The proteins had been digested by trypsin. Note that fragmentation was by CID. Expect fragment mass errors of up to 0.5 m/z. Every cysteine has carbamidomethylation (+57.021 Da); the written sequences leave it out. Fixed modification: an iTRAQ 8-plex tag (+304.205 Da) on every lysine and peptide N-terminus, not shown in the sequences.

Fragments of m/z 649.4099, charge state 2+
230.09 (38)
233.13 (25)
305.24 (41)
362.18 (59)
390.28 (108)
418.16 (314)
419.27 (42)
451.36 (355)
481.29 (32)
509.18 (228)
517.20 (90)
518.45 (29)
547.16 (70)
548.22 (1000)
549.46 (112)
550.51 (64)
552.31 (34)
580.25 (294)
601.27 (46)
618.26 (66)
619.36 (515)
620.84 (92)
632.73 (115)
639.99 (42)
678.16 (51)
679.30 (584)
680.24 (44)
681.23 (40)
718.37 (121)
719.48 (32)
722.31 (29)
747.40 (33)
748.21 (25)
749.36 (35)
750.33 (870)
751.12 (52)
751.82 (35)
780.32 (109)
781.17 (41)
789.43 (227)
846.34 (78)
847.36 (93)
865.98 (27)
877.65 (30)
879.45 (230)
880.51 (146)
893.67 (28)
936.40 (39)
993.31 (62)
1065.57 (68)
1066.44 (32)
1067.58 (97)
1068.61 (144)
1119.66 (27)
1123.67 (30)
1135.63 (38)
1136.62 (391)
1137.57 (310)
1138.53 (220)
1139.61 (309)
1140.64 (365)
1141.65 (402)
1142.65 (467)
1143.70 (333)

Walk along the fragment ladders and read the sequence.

Precursor m/z = 649.4099, charge = 2+, neutral mass = 1296.805 Da.

y ladder from the C-terminus, baseline water + proton = 19.018:
y1 451.36: +432.34 = K(+304.21)
y2 548.22: +96.86 = P
y3 619.36: +71.14 = A
y4 718.37: +99.01 = V
y5 789.43: +71.06 = A
y6 936.40: +146.97 = F
MH+ minus the last y ion: 361.41 = G with the terminal +304.21

With a proton (1.007) as the starting point, the b ladder from the N-terminus reads:
b1 362.18: +361.17 = G with the terminal +304.21
b2 509.18: +147.00 = F
b3 580.25: +71.07 = A
b4 679.30: +99.05 = V
b5 750.33: +71.03 = A
b6 847.36: +97.03 = P
Remainder from the last b ion to MH+ minus water: 432.44 = K(+304.21)

The sequence assigned to this spectrum is GFAVAPK, and its computed mass is 1296.802 Da.

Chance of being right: 0.99
Peak annotations: 362.18 b1; 451.36 y1; 481.29 a2; 509.18 b2; 548.22 y2; 552.31 a3; 580.25 b3; 601.27 y3-H2O; 619.36 y3; 679.30 b4; 680.24 b4 isotope; 718.37 y4; 719.48 y4 isotope; 722.31 a5; 750.33 b5; 789.43 y5; 847.36 b6; 936.40 y6